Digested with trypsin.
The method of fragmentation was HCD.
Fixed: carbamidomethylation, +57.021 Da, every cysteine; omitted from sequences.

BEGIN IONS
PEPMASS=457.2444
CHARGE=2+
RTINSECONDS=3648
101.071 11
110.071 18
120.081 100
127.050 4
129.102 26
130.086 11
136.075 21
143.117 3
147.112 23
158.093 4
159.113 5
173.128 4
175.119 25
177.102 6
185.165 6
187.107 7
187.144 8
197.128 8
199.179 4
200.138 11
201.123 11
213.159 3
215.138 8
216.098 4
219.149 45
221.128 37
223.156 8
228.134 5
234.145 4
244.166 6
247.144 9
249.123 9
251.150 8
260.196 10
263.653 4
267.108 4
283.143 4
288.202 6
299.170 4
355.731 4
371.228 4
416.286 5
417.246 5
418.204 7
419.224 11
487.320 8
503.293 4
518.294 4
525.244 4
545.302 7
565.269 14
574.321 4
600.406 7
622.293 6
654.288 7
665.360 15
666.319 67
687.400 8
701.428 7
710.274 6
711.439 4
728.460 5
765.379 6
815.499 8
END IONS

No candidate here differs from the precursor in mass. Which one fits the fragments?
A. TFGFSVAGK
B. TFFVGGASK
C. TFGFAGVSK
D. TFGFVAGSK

Which one? B, TFFVGGASK. Matched fragment ions of the b and y series: 3 for A, 6 for B, 4 for C and 4 for D.

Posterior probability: 99%
Assignments: {"147.112": "y1", "234.145": "y2", "419.224": "y5", "518.294": "y6", "665.360": "y7", "249.123": "b2", "129.102": "y1-H2O", "130.086": "y1-NH3", "221.128": "a2", "216.098": "internal GAS", "120.081": "F immonium"}